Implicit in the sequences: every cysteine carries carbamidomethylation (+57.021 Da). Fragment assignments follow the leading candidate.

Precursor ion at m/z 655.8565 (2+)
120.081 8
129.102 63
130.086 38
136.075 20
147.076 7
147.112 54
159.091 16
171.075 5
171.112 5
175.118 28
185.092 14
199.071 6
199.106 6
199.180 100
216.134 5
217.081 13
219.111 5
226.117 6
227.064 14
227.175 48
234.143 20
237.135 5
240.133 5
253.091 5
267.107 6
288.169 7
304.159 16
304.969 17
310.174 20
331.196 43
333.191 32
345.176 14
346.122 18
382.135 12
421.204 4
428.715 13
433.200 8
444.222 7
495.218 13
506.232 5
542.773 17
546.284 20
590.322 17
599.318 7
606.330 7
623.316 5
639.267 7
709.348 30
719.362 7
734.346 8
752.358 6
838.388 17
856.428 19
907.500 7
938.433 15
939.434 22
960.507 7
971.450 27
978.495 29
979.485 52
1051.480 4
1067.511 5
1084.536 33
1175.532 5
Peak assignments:
y1 +K: 147.112
y2 +W: 333.191
y4 +KE: 590.322
y5 +E: 719.362
y6 +H: 856.428
y6^2: 428.715
y7 +D: 971.450
y8 +L: 1084.536
y8^2: 542.773
y9^2 +I: 599.318
b2 +II: 227.175
y1-H2O: 129.102
y1-NH3: 130.086
y3-H2O: 444.222
y8-NH3: 1067.511
b8-H2O: 960.507
a2: 199.180
internal DH: 253.091
internal HE: 267.107
internal DHE: 382.135
internal LDHE: 495.218
immonium W: 159.091
Interpretation: IILDHEKEWK
Certainty: high
Close rivals: n/a
Formula: C61H95N15O17
Monoisotopic mass: 1309.7030 Da
Intensity explained: 49%
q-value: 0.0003
Neutral mass: 1309.698 Da
Residues the ladder does not order: K7-E8

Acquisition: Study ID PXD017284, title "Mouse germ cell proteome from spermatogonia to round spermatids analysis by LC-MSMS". This one is from Mus musculus. Conditions of this sample: material: male germ cells; fraction: fraction 2. Cleavage enzyme: trypsin. Setup: Q Exactive HF, HCD.